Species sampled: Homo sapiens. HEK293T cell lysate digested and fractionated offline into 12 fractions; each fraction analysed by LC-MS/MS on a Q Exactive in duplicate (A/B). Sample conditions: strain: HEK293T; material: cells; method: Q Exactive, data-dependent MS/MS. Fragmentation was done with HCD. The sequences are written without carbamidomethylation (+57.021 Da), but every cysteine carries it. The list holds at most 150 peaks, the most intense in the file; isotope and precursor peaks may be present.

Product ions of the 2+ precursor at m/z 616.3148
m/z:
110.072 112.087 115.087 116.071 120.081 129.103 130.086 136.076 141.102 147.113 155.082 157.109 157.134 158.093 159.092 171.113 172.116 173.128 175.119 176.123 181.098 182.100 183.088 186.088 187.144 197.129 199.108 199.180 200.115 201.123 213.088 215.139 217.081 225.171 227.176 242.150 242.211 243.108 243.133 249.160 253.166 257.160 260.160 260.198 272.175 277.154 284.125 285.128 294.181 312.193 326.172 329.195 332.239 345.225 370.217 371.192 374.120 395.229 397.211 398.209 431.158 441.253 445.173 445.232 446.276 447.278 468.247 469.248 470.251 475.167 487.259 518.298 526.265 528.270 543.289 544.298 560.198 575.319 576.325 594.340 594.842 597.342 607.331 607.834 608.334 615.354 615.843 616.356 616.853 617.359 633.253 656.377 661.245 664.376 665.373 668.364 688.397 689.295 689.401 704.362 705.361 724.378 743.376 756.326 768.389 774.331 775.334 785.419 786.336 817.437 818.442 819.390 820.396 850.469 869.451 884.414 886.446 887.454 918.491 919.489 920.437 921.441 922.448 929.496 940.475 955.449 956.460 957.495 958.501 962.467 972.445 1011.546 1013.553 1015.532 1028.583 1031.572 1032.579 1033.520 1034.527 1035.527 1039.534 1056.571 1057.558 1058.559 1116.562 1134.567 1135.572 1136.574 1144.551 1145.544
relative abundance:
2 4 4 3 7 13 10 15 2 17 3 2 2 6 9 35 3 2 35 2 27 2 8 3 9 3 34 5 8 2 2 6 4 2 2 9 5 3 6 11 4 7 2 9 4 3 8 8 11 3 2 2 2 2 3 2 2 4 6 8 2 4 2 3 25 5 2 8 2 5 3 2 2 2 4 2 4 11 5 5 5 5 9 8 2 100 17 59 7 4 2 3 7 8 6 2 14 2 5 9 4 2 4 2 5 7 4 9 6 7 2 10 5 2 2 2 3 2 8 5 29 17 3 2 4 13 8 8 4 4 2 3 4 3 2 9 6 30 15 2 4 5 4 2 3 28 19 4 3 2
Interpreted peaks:
147.113 → y1
260.198 → y2
446.276 → y3
575.319 → y4
704.362 → y5
819.390 → y6
920.437 → y7
1033.520 → y8
1134.567 → y9
199.108 → b2
312.193 → b3
528.270 → b5
129.103 → y1-H2O
130.086 → y1-NH3
1116.562 → y9-H2O
181.098 → b2-H2O
294.181 → b3-H2O
395.229 → b4-H2O
171.113 → a2
187.144 → int. TL-CO
197.129 → int. TL-H2O
215.139 → int. TL
217.081 → int. TD
374.120 → int. DEE
445.173 → int. EEW
475.167 → int. TDEE
560.198 → int. DEEW
159.092 → imm(W)
172.116 → a2 M+1
182.100 → b2-H2O M+1
447.278 → y3 M+1
576.325 → y4 M+1
705.361 → y5 M+1
820.396 → y6 M+1
921.441 → y7 M+1
922.448 → y7 M+2
1034.527 → y8 M+1
1035.527 → y8 M+2
1135.572 → y9 M+1
1136.574 → y9 M+2
Candidates, best first:
1. PTLTDEEWIK (confident)
PTMs: none | Theoretical neutral mass: 1230.6132 Da | Precursor mass error: +1.5 ppm | Intensity explained: 39% | Backbone bonds with an ion: 9 of 9 | From protein: Pre-mRNA-processing-splicing factor 8 (PRPF8, Q6P2Q9) | Measured neutral mass: 1230.615 Da | Residues the ladder does not order: none